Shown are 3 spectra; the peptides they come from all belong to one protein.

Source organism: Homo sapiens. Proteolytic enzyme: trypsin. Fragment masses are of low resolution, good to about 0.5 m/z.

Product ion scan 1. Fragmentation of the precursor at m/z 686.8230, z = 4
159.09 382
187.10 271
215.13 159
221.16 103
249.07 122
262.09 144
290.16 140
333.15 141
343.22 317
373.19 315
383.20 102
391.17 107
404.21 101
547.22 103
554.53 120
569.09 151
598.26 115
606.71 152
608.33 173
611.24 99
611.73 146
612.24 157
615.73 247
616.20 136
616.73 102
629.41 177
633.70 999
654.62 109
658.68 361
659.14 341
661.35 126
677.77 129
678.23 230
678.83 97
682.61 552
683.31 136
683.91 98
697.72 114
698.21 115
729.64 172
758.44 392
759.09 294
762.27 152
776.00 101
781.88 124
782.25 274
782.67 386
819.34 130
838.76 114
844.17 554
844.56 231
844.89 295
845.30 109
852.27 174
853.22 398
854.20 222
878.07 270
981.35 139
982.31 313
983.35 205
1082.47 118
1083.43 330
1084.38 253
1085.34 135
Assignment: LTWASHEKMHEGDEGPGHHHKPGLG 0.99
Fragment ions: 844.17 (y23+++), 682.61 (p-H2O++++), 758.44 (y21+++), 159.09 (imm W), 343.22 (y4), 373.19 (a3), 782.25 (y22+++), 187.10 (a2), 878.07 (y24+++), 608.33 (y6), 729.64 (y20+++), 215.13 (b2), 612.24 (y12++), 762.27 (y15++ or b13++), 554.53 (y16+++), 598.26 (y17+++), 698.21 (y14++), 383.20 (b3-H2O), 683.91 (y19+++)

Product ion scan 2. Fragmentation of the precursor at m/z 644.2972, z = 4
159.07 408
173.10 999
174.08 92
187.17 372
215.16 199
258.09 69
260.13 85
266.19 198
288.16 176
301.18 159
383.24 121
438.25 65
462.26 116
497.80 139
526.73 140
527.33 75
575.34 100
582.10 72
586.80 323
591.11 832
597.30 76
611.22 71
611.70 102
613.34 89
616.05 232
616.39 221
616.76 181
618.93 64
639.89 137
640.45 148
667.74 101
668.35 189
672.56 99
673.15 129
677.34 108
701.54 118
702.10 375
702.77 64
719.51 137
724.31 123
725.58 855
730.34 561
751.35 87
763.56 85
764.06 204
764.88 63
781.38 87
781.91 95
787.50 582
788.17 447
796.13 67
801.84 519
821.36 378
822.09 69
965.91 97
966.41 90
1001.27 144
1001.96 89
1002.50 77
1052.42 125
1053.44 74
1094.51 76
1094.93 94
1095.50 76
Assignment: LTWASHEKMHEGDEGPGHHHKPG 0.99
Fragment ions: 173.10 (y2), 725.58 (y20+++), 787.50 (y21+++), 159.07 (imm W), 821.36 (y22+++), 702.10 (y19+++), 187.17 (a2), 215.16 (b2), 668.35 (a6 or y13-H2O++), 288.16 (y5++), 301.18 (y3), 526.73 (y10++), 497.80 (y14+++), 639.89 (p-H2O++++), 1052.42 (y10), 383.24 (b3-H2O), 462.26 (y9++), 677.34 (y13++), 575.34 (y5), 751.35 (y7-H2O), 1053.44 (y10 M+1), 611.22 (b10++), 438.25 (y4)

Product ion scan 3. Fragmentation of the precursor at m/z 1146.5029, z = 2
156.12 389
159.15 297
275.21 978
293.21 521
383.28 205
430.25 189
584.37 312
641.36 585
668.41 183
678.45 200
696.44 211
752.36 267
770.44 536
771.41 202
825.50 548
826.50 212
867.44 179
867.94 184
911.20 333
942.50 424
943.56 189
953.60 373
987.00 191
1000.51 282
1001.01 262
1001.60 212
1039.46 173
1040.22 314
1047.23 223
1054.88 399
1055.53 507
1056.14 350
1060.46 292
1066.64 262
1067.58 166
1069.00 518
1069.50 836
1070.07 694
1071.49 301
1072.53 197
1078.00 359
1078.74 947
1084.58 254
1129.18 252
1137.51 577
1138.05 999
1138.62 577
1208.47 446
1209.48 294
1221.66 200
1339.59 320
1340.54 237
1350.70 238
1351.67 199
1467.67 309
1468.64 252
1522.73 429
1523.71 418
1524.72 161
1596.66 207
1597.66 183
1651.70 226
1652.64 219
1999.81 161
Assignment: LTWASHEKMHEGDEGPGHHH 0.99
Fragment ions: 275.21 (y2-H2O), 641.36 (y6), 1137.51 (p-H2O++), 825.50 (b7), 770.44 (y7), 293.21 (y2), 1069.00 (b19++), 1208.47 (y11), 1522.73 (b13), 942.50 (y9), 1523.71 (b13 M+1), 156.12 (y1), 953.60 (b8), 911.20 (y16++), 1339.59 (y12), 584.37 (y5), 1467.67 (y13), 1071.49 (y10), 159.15 (imm W), 1209.48 (y11 M+1), 1000.51 (b18++), 752.36 (y7-H2O), 1066.64 (b9-H2O), 1084.58 (b9), 1468.64 (y13 M+1), 1350.70 (b11), 1340.54 (y12 M+1), 1651.70 (b14), 1652.64 (b14 M+1), 826.50 (b7 M+1), 696.44 (b6), 1596.66 (y14), 383.28 (b3-H2O), 771.41 (y7 M+1), 1221.66 (b10), 678.45 (b6-H2O), 1351.67 (b11 M+1), 1072.53 (y10 M+1), 430.25 (y3), 943.56 (y9 M+1), 668.41 (a6), 1597.66 (y14 M+1), 867.44 (y8-H2O or y15++), 1039.46 (y18++), 1999.81 (b18)

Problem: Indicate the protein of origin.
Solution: Protein S100-A9 (S100A9, P06702).

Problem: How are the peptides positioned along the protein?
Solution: LTWASHEKMHEGDEGPGHHH (86-105), LTWASHEKMHEGDEGPGHHHKPG (86-108), LTWASHEKMHEGDEGPGHHHKPGLG (86-110).

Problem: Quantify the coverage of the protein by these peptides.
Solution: Sequence coverage is 22% (25 of 114 residues).